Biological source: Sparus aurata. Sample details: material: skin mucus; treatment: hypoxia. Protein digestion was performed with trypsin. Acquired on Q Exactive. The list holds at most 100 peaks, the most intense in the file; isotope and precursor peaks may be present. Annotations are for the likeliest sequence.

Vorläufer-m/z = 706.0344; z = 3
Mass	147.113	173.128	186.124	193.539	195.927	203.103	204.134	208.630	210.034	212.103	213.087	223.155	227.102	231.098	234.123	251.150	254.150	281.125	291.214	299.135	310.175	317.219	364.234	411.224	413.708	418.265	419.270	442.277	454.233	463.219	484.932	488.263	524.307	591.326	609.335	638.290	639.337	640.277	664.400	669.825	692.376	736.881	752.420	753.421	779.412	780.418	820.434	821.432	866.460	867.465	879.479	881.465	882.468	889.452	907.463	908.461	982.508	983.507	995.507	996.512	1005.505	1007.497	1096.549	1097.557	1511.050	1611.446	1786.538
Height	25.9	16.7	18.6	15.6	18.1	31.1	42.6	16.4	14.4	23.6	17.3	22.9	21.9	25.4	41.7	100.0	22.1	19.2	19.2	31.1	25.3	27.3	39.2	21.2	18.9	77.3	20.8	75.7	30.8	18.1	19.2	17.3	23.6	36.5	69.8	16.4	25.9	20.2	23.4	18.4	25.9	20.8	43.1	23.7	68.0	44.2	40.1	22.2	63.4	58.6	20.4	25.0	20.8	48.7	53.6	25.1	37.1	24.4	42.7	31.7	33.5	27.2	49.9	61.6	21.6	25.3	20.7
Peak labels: 147.113 (y1 +K), 204.134 (y2 +G), 317.219 (y3 +L), 418.265 (y4 +T), 664.400 (y6 +FV), 866.460 (y8 +SD), 995.507 (y9 +E), 1096.549 (y10 +T), 251.150 (b2 +LH), 364.234 (b3 +L), 609.335 (b6 +GST), 820.434 (b8 +PN), 907.463 (b9 +S), 454.233 (b9++), 186.124 (y2-H2O), 591.326 (b6-H2O), 889.452 (b9-H2O), 223.155 (a2), 203.103 (internal TE-CO), 212.103 (internal PN), 213.087 (internal TE-H2O), 231.098 (internal TE), 281.125 (internal PNS-H2O), 299.135 (internal PNS), 463.219 (internal DFVT), 419.270 (y4 13C), 821.432 (b8 13C), 867.465 (y8 13C), 908.461 (b9 13C), 996.512 (y9 13C), 1097.557 (y10 13C)
Possible peptides:
1) LHLGSTPNSLTESDFVTLGK (confident)
Modified residues: none; Bonds covered: 13 of 19; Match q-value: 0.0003; Organism: Sparus aurata; Observed mass: 2115.081 Da; Stretches of unproven order: L1-H2, G4-T6, P7-N8, S13-D14, F15-V16